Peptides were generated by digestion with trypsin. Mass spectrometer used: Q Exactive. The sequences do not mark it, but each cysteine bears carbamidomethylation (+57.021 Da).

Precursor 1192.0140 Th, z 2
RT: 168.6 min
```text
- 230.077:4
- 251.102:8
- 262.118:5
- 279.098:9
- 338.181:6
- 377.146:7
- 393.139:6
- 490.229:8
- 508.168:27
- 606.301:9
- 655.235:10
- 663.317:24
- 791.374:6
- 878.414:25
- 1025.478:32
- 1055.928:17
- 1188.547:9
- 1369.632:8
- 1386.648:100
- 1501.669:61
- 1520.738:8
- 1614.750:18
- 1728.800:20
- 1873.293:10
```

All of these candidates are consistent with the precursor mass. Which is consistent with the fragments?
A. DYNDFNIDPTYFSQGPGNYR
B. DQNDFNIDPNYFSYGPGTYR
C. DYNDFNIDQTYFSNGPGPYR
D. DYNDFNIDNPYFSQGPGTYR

Selected: A, DYNDFNIDPTYFSQGPGNYR. Matches among the b and y ions: 15 for A, 1 for B, 9 for C and 9 for D.

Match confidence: 0.99
Labelled peaks: 230.077 (int. ND), 251.102 (a2), 262.118 (int. FN), 279.098 (b2), 338.181 (y2), 377.146 (int. NDF), 393.139 (b3), 490.229 (int. DFNI), 508.168 (b4), 606.301 (y5), 655.235 (b5), 663.317 (y6), 791.374 (y7), 878.414 (y8), 1025.478 (y9), 1188.547 (y10), 1369.632 (y12-17), 1386.648 (y12), 1501.669 (y13), 1614.750 (y14), 1728.800 (y15)